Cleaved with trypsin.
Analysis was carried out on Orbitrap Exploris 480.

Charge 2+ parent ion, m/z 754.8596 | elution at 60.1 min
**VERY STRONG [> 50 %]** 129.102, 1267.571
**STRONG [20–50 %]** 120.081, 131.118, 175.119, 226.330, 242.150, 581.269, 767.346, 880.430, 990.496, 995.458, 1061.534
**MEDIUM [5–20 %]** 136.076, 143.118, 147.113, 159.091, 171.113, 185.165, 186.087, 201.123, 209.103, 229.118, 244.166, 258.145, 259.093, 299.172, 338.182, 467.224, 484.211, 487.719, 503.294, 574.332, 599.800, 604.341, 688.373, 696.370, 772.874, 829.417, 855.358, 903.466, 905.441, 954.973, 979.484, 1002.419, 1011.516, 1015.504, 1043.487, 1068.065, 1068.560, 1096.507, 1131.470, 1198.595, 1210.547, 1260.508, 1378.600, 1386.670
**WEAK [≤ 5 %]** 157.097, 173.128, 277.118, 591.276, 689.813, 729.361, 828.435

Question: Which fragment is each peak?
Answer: y10 at 1267.571, y6 at 880.430, b2 at 242.150, y1 at 175.119, y5 at 767.346, y7 at 995.458, y4 at 581.269, imm. Y at 136.076, y8 at 1096.507, y2 at 338.182, y9 at 1210.547, y11-NH3 at 1378.600, imm. W at 159.091, b3 at 299.172, y3 at 467.224

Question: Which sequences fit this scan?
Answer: LQGNTDLWNEYR - firm

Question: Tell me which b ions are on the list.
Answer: b2 and b3.

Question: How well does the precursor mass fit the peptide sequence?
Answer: m/z (calc) = 754.8601; error = -0.6 ppm.